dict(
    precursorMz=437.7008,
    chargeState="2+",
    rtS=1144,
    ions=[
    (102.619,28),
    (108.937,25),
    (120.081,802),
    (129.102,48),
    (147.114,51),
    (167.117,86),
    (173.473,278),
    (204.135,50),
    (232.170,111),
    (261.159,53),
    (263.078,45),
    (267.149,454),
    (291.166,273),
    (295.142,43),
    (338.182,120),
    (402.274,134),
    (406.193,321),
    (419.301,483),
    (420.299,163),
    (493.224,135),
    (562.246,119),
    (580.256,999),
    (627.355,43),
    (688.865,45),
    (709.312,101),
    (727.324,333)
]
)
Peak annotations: 147.114 y(1) +K | 291.166 y(3) +GS | 406.193 y(4) +N[Deamidated] | 493.224 y(5) +S | 580.256 y(6) +S | 727.324 y(7) +F | 295.142 b(2) +FF | 129.102 y(1)-H2O | 562.246 y(6)-H2O | 709.312 y(7)-H2O | 267.149 a(2) | 120.081 immonium F
Possible sequences:
* FFSSN[Deamidated]GSK, 99%
Elemental formula: C39H55N9O14
Theoretical neutral mass: 873.3868 Da
Precursor mass error: +0.2 ppm
Bonds covered: 6 of 7
Organism: Schizosaccharomyces japonicus
Residues whose order the peaks leave open: G6-S7

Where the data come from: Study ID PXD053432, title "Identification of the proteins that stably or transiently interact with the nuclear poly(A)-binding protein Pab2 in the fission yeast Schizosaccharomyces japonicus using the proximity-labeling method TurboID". Organism(s): Schizosaccharomyces japonicus. Cells lysed in RIPA buffer; biotinylated proteins captured on streptavidin beads, trypsin-digested, desalted on SOLAµ plates; label-free nanoLC-MS/MS (Easy-nLC 1200, 60-min C18 gradient) on Orbitrap Fusion; MaxQuant search. Conditions of this sample: material: vegetative cells; genotype: parental strain (untagged); treatment: no bait (parental control); extract: streptavidin enrichment of biotinylated proteins. Digest: trypsin. The peptide ions were fragmented by HCD; the mass spectrometer was Orbitrap Fusion.